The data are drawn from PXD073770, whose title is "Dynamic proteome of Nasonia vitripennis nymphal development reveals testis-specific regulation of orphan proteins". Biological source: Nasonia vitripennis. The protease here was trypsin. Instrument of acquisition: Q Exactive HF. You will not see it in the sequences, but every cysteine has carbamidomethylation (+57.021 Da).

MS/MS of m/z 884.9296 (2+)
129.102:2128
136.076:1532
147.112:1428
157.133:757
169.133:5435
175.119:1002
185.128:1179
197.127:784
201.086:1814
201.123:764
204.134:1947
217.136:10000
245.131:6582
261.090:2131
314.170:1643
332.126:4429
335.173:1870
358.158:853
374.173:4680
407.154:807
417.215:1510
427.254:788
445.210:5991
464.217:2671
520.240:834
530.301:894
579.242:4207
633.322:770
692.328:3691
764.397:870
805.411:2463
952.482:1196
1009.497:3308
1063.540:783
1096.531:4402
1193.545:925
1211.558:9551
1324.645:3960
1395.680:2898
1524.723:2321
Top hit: IMEAIDSGFIIDEMGK (0.99)
Cleavages seen: 14 of 15; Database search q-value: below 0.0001; Protein match: Uncharacterized protein (A0A7M7TCF4); Location: 354-369; Species: Nasonia vitripennis; Neutral mass: 1767.845 Da; Residues whose order the peaks leave open: I1-M2
Peaks accounted for: y(1)-H2O at 129.102, y(1) at 147.112, int(AI-CO) at 157.133, int(AI) at 185.128, int(EA) at 201.086, y(2) at 204.134, a(2) at 217.136, b(2) at 245.131, int(ME) at 261.090, int(EAI) at 314.170, int(MEA) at 332.126, y(3) at 335.173, int(IDE) at 358.158, b(3) at 374.173, int(DSGF) at 407.154, a(4) at 417.215, b(4) at 445.210, y(4) at 464.217, y(5) at 579.242, y(6) at 692.328, y(7) at 805.411, y(8) at 952.482, y(9) at 1009.497, y(10) at 1096.531, y(11)-H2O at 1193.545, y(11) at 1211.558, y(12) at 1324.645, y(13) at 1395.680, y(14) at 1524.723